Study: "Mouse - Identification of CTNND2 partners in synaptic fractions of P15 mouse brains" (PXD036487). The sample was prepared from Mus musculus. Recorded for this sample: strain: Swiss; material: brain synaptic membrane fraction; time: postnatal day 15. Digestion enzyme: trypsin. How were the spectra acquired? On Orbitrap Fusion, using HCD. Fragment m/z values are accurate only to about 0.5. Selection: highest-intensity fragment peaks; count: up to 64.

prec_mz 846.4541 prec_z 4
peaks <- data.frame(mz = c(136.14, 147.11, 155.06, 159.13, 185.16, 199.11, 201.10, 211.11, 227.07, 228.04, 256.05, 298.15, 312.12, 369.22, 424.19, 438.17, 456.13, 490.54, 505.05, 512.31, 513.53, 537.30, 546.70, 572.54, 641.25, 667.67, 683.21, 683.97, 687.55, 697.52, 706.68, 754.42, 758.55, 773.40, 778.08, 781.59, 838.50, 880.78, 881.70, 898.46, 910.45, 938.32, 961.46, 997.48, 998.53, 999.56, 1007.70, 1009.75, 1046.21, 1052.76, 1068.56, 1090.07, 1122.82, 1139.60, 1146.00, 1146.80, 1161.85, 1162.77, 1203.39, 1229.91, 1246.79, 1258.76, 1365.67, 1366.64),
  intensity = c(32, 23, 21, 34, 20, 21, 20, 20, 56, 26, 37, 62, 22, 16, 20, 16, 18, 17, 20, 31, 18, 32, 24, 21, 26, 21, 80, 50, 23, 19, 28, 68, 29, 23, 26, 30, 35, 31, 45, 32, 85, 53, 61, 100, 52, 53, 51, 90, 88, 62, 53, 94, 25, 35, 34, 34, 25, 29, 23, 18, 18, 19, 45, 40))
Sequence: GPTPAILESLISINNKLQQPEAASGVLEYAMK (secure)
Chemical formula: C150H248N38O48S; Precursor error: +0.6 ppm; Intensity explained: 41%; Backbone bonds with an ion: 16 of 31; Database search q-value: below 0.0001; Protein match: Serine/threonine-protein kinase mTOR (Mtor, Q9JLN9); Measured neutral mass: 3381.787 Da; Residues whose order the peaks leave open: G1-P2, P4-A5, L7-I11, S12-I13, N14-L17, P20-E21, G25-V26, Y29-M31
Fragment annotation: 136.14 imm Y, 147.11 y(1), 155.06 b(2), 256.05 b(3), 424.19 b(5), 512.31 y(4), 537.30 b(6), 641.25 y(5), 754.42 y(6), 881.70 b(17)^2+, 910.45 y(8), 997.48 y(9), 998.53 y(9) iso1, 1009.75 b(19)^2+, 1046.21 y(19)^2+, 1068.56 y(10), 1122.82 b(21)^2+, 1139.60 y(11), 1146.00 y(21)^2+, 1365.67 y(13), 1366.64 y(13) iso1